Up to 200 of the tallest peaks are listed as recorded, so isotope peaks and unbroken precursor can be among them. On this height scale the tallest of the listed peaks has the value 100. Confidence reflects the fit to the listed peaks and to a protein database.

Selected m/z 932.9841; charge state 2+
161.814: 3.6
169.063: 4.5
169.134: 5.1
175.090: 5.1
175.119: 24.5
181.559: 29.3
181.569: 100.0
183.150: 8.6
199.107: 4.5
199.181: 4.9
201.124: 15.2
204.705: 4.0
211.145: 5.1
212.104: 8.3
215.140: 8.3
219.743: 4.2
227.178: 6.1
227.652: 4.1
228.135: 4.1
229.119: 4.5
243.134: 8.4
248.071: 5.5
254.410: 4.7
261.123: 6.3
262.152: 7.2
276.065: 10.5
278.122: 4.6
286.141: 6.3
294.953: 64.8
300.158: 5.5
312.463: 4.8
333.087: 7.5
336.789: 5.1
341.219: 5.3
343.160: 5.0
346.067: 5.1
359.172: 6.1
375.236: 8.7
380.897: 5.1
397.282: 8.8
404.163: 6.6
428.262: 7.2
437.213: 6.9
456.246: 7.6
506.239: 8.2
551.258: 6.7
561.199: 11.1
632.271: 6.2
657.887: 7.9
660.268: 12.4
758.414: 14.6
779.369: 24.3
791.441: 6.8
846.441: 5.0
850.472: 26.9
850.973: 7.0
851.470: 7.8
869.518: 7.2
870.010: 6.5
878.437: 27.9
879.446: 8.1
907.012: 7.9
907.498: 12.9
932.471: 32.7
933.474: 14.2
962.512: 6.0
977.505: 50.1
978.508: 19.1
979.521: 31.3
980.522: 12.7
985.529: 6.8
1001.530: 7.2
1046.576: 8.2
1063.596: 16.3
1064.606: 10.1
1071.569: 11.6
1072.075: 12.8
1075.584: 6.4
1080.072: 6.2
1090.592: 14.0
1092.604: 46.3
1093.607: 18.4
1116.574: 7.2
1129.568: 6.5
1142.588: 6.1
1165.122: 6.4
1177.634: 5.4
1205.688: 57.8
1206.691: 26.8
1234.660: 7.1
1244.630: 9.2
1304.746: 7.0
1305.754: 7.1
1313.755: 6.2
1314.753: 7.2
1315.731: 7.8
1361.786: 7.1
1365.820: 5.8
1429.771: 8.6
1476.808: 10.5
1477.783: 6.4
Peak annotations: {"175.119": "y1", "201.124": "a2", "229.119": "b2", "333.087": "int(C[Carbamidomethyl]DG)", "375.236": "y3", "561.199": "b5", "632.271": "a6", "660.268": "b6", "850.472": "y7", "851.470": "y7 M+1", "979.521": "y8", "980.522": "y8 M+1", "1075.584": "y9-NH3", "1092.604": "y9", "1093.607": "y9 M+1", "1205.688": "y10", "1206.691": "y10 M+1", "1361.786": "y12", "1476.808": "y13"}
Peptide matches:
1. DLC[Carbamidomethyl]DGVILENTFLSIR [secure]
Molecular formula: C81H133N21O27S
Precursor error: +7.3 ppm
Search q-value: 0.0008
Taxon: Saccharomyces cerevisiae
Neutral mass: 1863.954 Da
Order not fixed by the main ion series: D1-L2, N10-L13, S14-I15

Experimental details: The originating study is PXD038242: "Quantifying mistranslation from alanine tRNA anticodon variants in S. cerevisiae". Sample: Saccharomyces cerevisiae. Sample conditions: material: cells; medium: medium lacking leucine and uracil. The digest was prepared with trypsin. Note that the data were acquired on Orbitrap Eclipse with HCD fragmentation.